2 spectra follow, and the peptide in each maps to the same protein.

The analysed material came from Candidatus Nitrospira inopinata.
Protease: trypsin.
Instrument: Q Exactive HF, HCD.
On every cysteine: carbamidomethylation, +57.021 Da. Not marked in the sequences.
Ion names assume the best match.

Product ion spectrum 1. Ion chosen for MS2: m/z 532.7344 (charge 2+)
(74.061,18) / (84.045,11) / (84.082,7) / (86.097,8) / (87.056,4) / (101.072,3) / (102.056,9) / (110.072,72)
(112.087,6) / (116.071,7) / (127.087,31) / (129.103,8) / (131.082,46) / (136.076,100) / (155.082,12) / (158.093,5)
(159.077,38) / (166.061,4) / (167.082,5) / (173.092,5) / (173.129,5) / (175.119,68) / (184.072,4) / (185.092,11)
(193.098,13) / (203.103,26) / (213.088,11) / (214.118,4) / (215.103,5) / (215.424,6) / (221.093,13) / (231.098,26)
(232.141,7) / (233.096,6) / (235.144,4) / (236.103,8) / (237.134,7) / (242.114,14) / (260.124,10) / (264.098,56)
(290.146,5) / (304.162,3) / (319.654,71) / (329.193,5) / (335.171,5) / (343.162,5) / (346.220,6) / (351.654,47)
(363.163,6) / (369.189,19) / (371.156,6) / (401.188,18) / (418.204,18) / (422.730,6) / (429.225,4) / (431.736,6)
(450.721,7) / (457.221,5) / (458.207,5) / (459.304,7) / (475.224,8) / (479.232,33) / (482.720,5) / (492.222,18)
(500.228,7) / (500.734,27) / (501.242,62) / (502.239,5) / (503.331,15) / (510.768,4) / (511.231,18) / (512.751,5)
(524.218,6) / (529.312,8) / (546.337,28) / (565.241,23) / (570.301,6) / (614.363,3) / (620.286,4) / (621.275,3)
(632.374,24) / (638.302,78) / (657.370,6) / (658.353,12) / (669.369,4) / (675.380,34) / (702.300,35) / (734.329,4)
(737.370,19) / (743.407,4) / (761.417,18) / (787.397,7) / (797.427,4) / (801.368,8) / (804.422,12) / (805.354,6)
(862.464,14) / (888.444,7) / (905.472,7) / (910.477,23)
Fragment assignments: y1 +R = 175.119; y2 +D = 290.146; y3 +Q = 418.204; y4 +M(+15.99) = 565.241; y5 +H = 702.300; y5++ = 351.654; y6 +V = 801.368; y6++ = 401.188; y7++ +Y = 482.720; b2 +(+43.01)-GY = 264.098; b3 +V = 363.163; b4 +H = 500.228; y1-NH3 = 158.093; y4-CH4SO = 501.242; y5-CH4SO = 638.302; y5-CH4SO++ = 319.654; y6-CH4SO = 737.370; y6-CH4SO++ = 369.189; y7-CH4SO++ = 450.721; a2 = 236.103; a3 = 335.171; parent-CH4SO++ = 500.734; parent-NH3++ = 524.218; imm. Q-NH3 = 84.045; imm. Q = 101.072; imm. H = 110.072; imm. R-NH3 = 112.087; imm. Y = 136.076
Rank 1: (+43.01)-GYVHM(+15.99)QDR
Probability: 85%

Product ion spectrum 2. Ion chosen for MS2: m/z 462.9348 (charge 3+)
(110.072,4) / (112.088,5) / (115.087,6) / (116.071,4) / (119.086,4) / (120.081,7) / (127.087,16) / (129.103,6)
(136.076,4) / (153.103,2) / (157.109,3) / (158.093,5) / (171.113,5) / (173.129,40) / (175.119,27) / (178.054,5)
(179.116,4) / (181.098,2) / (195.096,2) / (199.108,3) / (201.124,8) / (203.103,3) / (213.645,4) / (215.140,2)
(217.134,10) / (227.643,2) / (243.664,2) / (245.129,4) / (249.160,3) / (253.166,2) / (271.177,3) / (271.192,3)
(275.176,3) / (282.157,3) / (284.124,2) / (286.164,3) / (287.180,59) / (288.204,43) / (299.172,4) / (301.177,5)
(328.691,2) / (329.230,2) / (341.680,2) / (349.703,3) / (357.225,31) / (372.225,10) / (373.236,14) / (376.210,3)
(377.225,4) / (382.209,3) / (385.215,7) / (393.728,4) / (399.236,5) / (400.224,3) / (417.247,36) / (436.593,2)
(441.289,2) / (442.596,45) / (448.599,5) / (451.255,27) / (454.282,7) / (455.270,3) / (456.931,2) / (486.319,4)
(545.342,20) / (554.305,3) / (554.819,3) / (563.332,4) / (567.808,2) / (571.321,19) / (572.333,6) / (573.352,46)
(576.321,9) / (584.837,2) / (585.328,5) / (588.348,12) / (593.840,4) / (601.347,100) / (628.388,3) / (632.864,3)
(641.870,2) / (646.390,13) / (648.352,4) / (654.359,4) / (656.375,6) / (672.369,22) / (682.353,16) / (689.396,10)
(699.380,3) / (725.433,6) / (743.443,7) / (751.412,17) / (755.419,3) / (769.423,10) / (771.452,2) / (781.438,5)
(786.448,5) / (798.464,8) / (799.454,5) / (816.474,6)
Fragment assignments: y1 +R = 175.119; y2 +L = 288.204; y3 +E = 417.247; y4 +K(+43.01) = 588.348; y5 +T = 689.396; y6 +P = 786.448; y6++ = 393.728; y9++ +RPF = 593.840; b2 +SL = 201.124; b3 +R = 357.225; b3++ = 179.116; b4 +P = 454.282; b4++ = 227.643; b5 +F = 601.347; b5++ = 301.177; b6++ +P = 349.703; b7 +T = 799.454; b7++ = 400.224; y1-H2O = 157.109; y1-NH3 = 158.093; y2-NH3 = 271.177; y3-H2O = 399.236; y4-NH3 = 571.321; y4-NH3++ = 286.164; y5-NH3 = 672.369; y6-NH3 = 769.423; y6-NH3++ = 385.215; y9-H2O++ = 584.837; y9-NH3++ = 585.328; y10-NH3++ = 641.870; b7-H2O = 781.438; a2 = 173.129; a3 = 329.230; a5 = 573.352; a7 = 771.452; parent-H2O+++ = 456.931; int PT-CO = 171.113; int PT-H2O = 181.098; int PT = 199.108; int PF-CO = 217.134; int PF = 245.129; imm. R-NH3 = 112.088; imm. F = 120.081
Rank 1: SLRPFPTK(+43.01)ELR
Probability: 90%

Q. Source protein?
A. 2-oxoglutarate:ferredoxin oxidoredutase alpha subunit (forA, A0A0S4KPW9).

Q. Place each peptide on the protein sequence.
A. GYVHMQDR (224-231), SLRPFPTKELR (343-353).

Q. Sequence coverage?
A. 4% of the protein: 19 of 444 residues.